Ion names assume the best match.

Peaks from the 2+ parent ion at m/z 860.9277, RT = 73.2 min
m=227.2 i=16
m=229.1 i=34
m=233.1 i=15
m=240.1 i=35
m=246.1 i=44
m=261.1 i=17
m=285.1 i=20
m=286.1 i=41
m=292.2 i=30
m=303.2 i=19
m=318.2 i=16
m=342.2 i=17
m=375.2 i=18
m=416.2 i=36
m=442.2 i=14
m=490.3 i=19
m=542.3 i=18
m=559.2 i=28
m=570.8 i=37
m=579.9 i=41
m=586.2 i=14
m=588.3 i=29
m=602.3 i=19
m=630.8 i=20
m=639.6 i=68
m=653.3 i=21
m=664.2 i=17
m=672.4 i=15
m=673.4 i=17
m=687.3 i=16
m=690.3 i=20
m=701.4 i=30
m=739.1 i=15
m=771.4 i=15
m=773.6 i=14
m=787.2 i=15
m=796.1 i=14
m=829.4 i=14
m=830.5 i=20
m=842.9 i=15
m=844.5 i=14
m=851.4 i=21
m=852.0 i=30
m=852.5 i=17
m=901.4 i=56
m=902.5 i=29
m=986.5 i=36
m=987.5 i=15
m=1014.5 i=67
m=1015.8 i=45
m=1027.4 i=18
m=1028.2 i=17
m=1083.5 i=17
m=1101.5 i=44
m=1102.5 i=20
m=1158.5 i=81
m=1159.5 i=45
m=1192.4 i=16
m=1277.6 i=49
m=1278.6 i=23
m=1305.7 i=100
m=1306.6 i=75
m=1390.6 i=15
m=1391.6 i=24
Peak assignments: 246.1 [y2+ +NL], 303.2 [y3+ +G], 416.2 [y4+ +L], 586.2 [b6+], 701.4 [b7+ +D], 830.5 [b8+ +E], 901.4 [b9+ +A], 1014.5 [b10+ +L], 1101.5 [b11+ +S], 1158.5 [b12+ +G], 579.9 [b12++], 1305.7 [b13+ +F], 653.3 [b13++], 229.1 [y2-NH3+], 285.1 [y3-H2O+], 602.3 [y6-H2O+], 690.3 [y7-NH3+], 240.1 [b3-H2O+], 1083.5 [b11-H2O+], 673.4 [a7+], 852.0 [precursor-H2O++], 902.5 [b9+ iso1], 1102.5 [b11+ iso1], 1159.5 [b12+ iso1], 1306.6 [b13+ iso1]
Suggested sequence: IGSGDRDEALSGFLGNL (almost certain)
PTMs: none
Calculated mass: 1719.8428 Da
Error: -1.1 ppm
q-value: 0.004
Measured neutral mass: 1719.841 Da
Peptide ends: one end was not made by the enzyme

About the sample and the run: Sample species: Arabidopsis thaliana. The study asks how light and the E3 ligase COP1 control intron retention and nuclear detainment of intron-retained transcripts through the spliceosome during Arabidopsis seedling photomorphogenesis. For this proteomics part, tagged dominant cop1-6 suppressor proteins (DCS1–DCS6) were immunoprecipitated from overexpression lines, and co-purified proteins were identified to define the DCS interactomes and their links to the spliceosome. Recorded for this sample: genotype: DCS5 overexpression (YFP tag); treatment: immunoprecipitation bait DCS5 (YFP tag). Digested with trypsin. Instrument: Orbitrap Fusion; fragmentation: HCD. The fragment scans are low resolution (about ±0.5 m/z).